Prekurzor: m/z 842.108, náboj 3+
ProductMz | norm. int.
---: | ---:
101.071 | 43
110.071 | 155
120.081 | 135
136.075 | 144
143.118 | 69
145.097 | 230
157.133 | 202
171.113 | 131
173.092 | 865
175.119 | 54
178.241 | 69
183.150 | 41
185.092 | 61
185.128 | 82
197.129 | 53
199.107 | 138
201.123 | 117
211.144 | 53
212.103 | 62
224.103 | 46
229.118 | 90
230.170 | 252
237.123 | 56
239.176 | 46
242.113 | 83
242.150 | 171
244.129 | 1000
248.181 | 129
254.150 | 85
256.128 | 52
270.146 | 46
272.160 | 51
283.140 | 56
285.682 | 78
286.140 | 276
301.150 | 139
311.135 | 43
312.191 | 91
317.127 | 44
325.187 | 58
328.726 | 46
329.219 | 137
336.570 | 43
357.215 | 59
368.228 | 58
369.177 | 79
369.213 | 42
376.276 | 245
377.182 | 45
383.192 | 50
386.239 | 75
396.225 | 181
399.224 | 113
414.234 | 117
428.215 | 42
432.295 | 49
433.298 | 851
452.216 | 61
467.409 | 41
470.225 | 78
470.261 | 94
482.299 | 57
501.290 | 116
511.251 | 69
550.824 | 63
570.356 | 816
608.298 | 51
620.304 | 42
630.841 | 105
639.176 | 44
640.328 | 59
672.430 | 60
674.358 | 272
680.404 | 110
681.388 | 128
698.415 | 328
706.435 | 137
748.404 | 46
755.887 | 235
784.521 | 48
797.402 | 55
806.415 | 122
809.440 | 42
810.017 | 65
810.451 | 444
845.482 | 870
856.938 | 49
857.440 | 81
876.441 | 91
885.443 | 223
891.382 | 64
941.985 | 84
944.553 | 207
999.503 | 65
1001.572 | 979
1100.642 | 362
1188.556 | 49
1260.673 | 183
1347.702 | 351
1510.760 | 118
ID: TAAIGIDLGTTYSC[Carbamidomethyl]VGVFQHGK[TMT6plex], probability 0.99
Modifications: carbamidomethylation on C14 and a TMT 6/10/11-plex tag on K22
Matched intensity: 78%
Species: Felis catus
Peak identities: 101.071 Q immonium, 110.071 H immonium, 120.081 F immonium, 136.075 Y immonium, 143.118 internal IG-CO, 145.097 a2, 157.133 internal AI-CO, 171.113 internal IG, 173.092 b2, 185.128 internal AI, 201.123 internal ID-CO, 229.118 internal ID, 230.170 whole tag, 242.150 internal AIG, 244.129 b3, 254.150 internal LGT-H2O, 272.160 internal LGT, 285.682 y3²⁺, 286.140 internal GID, 317.127 internal C[Carbamidomethyl]VG, 329.219 a4, 357.215 b4, 376.276 y1, 386.239 a5, 396.225 b5-H2O, 399.224 internal IGID, 414.234 b5, 433.298 y2, 501.290 y7²⁺, 550.824 y8²⁺, 570.356 y3, 630.841 y9²⁺, 674.358 y10²⁺, 680.404 y4-H2O, 681.388 y4-NH3, 698.415 y4, 755.887 y11²⁺, 797.402 y12-H2O²⁺, 806.415 y12²⁺, 845.482 y5, 856.938 y13²⁺, 857.440 y13²⁺ M+1, 876.441 y14-H2O²⁺, 885.443 y14²⁺, 941.985 y15²⁺, 944.553 y6, 999.503 y16²⁺, 1001.572 y7, 1100.642 y8, 1260.673 y9, 1347.702 y10, 1510.760 y11

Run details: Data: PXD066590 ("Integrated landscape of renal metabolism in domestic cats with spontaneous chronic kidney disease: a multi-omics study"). This one is from Felis catus. Recorded for this sample: material: kidney medulla. Protease used: trypsin. Instrument = Orbitrap Fusion Lumos.